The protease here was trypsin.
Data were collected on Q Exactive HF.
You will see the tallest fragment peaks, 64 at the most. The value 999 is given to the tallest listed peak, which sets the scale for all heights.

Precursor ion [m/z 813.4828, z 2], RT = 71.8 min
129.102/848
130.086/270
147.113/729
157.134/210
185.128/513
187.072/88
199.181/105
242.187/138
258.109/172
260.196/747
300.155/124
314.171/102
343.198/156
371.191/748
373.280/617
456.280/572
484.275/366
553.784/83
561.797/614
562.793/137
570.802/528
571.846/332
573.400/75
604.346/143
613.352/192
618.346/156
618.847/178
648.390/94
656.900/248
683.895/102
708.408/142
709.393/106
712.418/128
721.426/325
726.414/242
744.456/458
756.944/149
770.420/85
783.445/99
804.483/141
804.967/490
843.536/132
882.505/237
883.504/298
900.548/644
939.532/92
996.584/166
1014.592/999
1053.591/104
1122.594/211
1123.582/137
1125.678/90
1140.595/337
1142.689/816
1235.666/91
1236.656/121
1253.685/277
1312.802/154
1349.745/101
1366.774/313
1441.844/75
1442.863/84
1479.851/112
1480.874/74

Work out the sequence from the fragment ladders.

The precursor appears at m/z 813.4828 with charge 2+; its neutral mass is 1624.951 Da.

y series read C-terminus first; origin at water plus a proton (19.018):
y1 147.113: +128.095 = K
y2 260.196: +113.083 = L/I
y3 373.280: +113.084 = L/I
y5 573.400: +200.120 = a gap (could be L/I + S, or T + V, in either order)
y7 744.456: +171.056 = a gap (could be G + N, in either order)
y8 843.536: +99.080 = V
y9 900.548: +57.012 = G
y10 1014.592: +114.044 = N
y11 1142.689: +128.097 = K
y13 1312.802: +170.113 = a gap (could be A + V, or G + L/I, in either order)
y14 1441.844: +129.042 = E
The last y ion falls 184.11 short of MH+, which corresponds to a gap (could be A + L/I, in either order)

In the b series, reading runs from the N-terminus and begins at a proton (1.007):
b2 185.128: +184.121 = a gap (could be A + L/I, in either order)
b3 314.171: +129.043 = E
b4 371.191: +57.020 = G
b5 484.275: +113.084 = L/I
b7 726.414: +242.139 = a gap (could be E + L/I, or K + N, in either order)
b8 783.445: +57.031 = G
b9 882.505: +99.060 = V
b10 939.532: +57.027 = G
b12 1140.595: +201.063 = a gap (could be N + S, in either order)
b13 1253.685: +113.090 = L/I
b14 1366.774: +113.089 = L/I
b15 1479.851: +113.077 = L/I
What is left from the last b ion to MH+ less water: 128.10 = K

From b 939.532, y 573.400 and the neutral mass: 114.03 = N
From b 1140.595, y 573.400 and the neutral mass: 87.03 = S

Partial sequence: <184.121>EGLKNGVGNSLLLK. L is written for L/I.

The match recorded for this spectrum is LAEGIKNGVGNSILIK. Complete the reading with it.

LA weighs 184.121, for the gap of 184.121.
Its calculated mass is 1624.951 Da, and the precursor gives 1624.951.

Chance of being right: 0.99
Peaks accounted for: 129.102: y_1-H2O; 130.086: y_1-NH3; 147.113: y_1; 157.134: a_2; 185.128: b_2; 187.072: int. EG; 242.187: y_2-H2O; 258.109: int. AEG; 260.196: y_2; 300.155: int. EGI; 314.171: b_3; 343.198: a_4; 371.191: b_4; 373.280: y_3; 456.280: a_5; 484.275: b_5; 561.797: b_12-H2O++; 570.802: b_12++; 571.846: y_11++; 573.400: y_5; 618.346: b_13-H2O++; 618.847: b_13-H2O++ isotope; 648.390: y_13-NH3++; 656.900: y_13++; 683.895: b_14++; 708.408: b_7-H2O; 709.393: b_7-NH3; 712.418: y_14-H2O++; 721.426: y_14++; 726.414: b_7; 744.456: y_7; 756.944: y_15++; 783.445: b_8; 804.483: precursor-H2O++; 804.967: precursor-NH3++; 843.536: y_8; 882.505: b_9; 900.548: y_9; 939.532: b_10; 996.584: y_10-H2O; 1014.592: y_10; 1122.594: b_12-H2O; 1123.582: b_12-NH3; 1125.678: y_11-NH3; 1140.595: b_12; 1142.689: y_11; 1235.666: b_13-H2O; 1236.656: b_13-NH3; 1253.685: b_13; 1312.802: y_13; 1349.745: b_14-NH3; 1366.774: b_14; 1441.844: y_14; 1479.851: b_15